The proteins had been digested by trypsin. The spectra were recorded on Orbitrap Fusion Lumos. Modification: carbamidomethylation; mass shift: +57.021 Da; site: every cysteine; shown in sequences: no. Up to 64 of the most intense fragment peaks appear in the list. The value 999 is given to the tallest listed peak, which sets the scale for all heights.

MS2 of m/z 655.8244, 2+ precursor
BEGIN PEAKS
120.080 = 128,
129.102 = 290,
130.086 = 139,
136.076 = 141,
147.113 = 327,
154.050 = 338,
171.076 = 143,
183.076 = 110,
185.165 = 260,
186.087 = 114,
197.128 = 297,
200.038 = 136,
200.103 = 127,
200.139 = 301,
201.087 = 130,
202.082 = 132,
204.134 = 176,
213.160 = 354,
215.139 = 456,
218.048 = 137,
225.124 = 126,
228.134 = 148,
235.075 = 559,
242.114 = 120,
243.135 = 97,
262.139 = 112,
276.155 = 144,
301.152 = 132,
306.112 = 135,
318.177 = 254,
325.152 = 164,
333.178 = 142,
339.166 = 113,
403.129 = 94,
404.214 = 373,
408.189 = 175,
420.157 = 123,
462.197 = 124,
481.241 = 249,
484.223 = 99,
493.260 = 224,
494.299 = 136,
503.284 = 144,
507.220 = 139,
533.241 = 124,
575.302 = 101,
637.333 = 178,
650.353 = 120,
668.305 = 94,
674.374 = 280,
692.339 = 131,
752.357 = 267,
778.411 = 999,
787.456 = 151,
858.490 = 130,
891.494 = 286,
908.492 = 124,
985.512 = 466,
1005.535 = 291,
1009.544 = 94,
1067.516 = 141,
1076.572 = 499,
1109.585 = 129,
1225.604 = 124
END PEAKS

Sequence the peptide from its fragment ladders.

Precursor (2+) at m/z 655.8244: neutral mass 1309.634 Da.

Start at 19.018 (water plus a proton) and follow the y series from the C-terminus:
y1 147.113: +128.095 = K
y2 262.139: +115.026 = D
y3 333.178: +71.039 = A
y4 404.214: +71.036 = A
y5 503.284: +99.070 = V
y6 650.353: +147.069 = F
y? 778.411: +128.058 = a mass that would fit Q, or A + G
y? 891.494: +113.083 = L/I
y? 1005.535: +114.041 = N
y? 1076.572: +71.037 = A
How far from the last y ion to MH+? 234.07 = a mass that would fit M(+15.99) + S

Starting from a proton (1.007), the b series reads from the N-terminus:
b2 235.075: +234.068 = a mass that would fit M(+15.99) + S
b3 306.112: +71.037 = A
b4 420.157: +114.045 = N
b5 533.241: +113.084 = L/I

Result: [234.068]ANL[128.058]FVAADK, incomplete where a mass is shown. Leu and Ile weigh the same, so both are written L.

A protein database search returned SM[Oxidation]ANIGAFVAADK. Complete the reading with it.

- SM[Oxidation]: calculated 234.067, observed 234.068
- GA: calculated 128.059, observed 128.058
Total: 1309.634 Da calculated, 1309.634 Da from the precursor.

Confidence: firm
Identified fragments:
120.080: Imm-F
129.102: y1-18
130.086: y1-17
147.113: y1
171.076: b2-64
235.075: b2
242.114: b3-64
262.139: y2
306.112: b3
333.178: y3
403.129: b4-17
404.214: y4
420.157: b4
503.284: y5
533.241: b5
650.353: y6
778.411: y8
891.494: y9
985.512: b11-64
1005.535: y10
1076.572: y11